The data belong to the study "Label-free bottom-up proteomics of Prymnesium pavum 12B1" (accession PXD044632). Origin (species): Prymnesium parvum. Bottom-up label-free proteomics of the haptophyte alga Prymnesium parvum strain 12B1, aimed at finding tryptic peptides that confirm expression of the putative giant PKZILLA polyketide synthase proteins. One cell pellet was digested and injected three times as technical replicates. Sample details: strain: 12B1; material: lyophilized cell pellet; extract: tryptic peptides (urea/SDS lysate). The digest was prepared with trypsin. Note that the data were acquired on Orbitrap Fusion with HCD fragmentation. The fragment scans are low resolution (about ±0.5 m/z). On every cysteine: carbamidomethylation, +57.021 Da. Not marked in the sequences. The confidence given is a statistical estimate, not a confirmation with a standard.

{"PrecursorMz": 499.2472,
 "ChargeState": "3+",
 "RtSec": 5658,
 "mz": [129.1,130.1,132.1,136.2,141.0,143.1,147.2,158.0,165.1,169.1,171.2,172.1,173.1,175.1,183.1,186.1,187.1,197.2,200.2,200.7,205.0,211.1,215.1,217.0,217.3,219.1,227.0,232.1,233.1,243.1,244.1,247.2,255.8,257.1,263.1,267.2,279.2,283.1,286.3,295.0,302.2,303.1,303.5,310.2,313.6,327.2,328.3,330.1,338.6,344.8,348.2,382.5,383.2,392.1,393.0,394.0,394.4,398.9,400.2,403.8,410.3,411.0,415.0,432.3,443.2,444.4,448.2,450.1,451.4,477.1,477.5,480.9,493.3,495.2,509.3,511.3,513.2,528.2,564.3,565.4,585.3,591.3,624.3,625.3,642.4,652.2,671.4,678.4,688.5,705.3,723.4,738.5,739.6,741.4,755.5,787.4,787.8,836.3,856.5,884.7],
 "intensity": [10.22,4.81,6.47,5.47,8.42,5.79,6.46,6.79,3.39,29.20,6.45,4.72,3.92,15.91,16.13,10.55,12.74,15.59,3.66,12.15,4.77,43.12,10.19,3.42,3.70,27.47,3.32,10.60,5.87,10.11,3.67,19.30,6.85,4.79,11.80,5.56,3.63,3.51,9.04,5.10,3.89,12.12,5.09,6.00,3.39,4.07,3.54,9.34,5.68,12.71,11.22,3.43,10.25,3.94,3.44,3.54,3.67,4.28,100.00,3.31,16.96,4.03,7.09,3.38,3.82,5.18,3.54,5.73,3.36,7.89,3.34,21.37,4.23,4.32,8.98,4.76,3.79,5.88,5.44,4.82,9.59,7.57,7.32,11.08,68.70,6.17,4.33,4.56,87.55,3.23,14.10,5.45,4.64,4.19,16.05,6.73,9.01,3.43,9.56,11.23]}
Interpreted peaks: 175.1 -> y1, 200.7 -> y4^2+, 219.1 -> a2, 232.1 -> y2, 247.2 -> b2, 303.1 -> y3, 383.2 -> y4-17, 400.2 -> y4, 509.3 -> b4, 511.3 -> y5-17, 585.3 -> y6, 625.3 -> y12^2+ or y7-17, 642.4 -> y7, 723.4 -> b6-18, 741.4 -> b6, 755.5 -> y8, 856.5 -> y9
Putative peptide: VFFDMTIGGQPAGR [high]
Mods: none; Mass error: -6.1 ppm; Share of listed intensity explained: 35%; Backbone bonds with an ion: 10 of 13; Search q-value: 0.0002; Source protein: Peptidyl-prolyl cis-trans isomerase (AB1Y20_022362, A0AB34JIL1); Residues: 6-19; Organism: Prymnesium parvum; Order not shown by the fragments: V1-F2, F3-D4, G9-Q10